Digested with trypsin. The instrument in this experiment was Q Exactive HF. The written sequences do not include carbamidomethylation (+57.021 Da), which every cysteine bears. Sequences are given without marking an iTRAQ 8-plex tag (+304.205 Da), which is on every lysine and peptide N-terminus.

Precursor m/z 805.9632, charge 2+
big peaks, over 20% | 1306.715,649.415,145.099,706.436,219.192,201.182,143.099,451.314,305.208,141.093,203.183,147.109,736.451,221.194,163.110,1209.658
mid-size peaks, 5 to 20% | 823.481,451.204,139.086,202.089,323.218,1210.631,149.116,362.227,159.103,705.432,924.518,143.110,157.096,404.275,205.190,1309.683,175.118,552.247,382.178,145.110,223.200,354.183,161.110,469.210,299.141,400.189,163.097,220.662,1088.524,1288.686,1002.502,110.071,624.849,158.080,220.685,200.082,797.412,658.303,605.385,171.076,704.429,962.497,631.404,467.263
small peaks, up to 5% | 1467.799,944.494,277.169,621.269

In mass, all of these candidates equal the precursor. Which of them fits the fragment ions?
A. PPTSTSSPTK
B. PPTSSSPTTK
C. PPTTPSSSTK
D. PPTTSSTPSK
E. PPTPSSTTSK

A

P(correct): 99%
Fragment annotation: y1+ 451.314, y3+ 649.415, y4+ 736.451, y5+ 823.481, y6+ 924.518, y9+ 1209.658, b7+ 962.497, y3-H2O+ 631.404, b7-H2O+ 944.494, intact tag 305.208